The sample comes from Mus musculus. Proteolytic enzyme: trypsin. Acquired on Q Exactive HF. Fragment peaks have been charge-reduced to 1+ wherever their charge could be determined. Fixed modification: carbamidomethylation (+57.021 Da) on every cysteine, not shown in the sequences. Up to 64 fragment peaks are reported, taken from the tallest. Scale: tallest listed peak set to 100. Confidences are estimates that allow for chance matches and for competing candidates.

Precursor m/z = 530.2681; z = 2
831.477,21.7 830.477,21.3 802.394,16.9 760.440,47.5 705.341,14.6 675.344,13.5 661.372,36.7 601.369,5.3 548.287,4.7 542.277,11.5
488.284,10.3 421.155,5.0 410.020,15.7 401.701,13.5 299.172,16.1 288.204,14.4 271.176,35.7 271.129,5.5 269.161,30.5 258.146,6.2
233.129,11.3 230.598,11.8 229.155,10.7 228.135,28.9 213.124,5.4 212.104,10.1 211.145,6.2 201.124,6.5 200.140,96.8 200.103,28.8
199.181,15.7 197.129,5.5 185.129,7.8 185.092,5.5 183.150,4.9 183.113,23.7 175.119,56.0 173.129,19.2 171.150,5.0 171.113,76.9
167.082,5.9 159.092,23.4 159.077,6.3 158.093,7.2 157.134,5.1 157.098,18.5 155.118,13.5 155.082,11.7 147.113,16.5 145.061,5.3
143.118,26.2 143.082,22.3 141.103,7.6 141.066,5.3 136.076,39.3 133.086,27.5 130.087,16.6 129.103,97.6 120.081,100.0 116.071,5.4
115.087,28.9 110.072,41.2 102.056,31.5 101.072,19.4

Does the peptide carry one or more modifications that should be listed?
No modification to report.

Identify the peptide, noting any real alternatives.
IGSPYCLHL 0.98

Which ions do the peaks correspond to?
{"y2": 269.161, "y4": 542.277, "y5": 705.341, "y6": 802.394, "y6^2": 401.701, "b2": 171.113, "b3": 258.146, "a2": 143.118, "int(PYC)": 421.155, "imm(H)": 110.072, "imm(Y)": 136.076}

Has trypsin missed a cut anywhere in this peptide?
It has none.

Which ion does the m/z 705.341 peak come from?
The identity of the m/z 705.341 peak is y5: the last 5 residues (YCLHL), charge 1+.

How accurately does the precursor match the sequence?
The computed m/z is 530.2682; the error is therefore -0.2 ppm.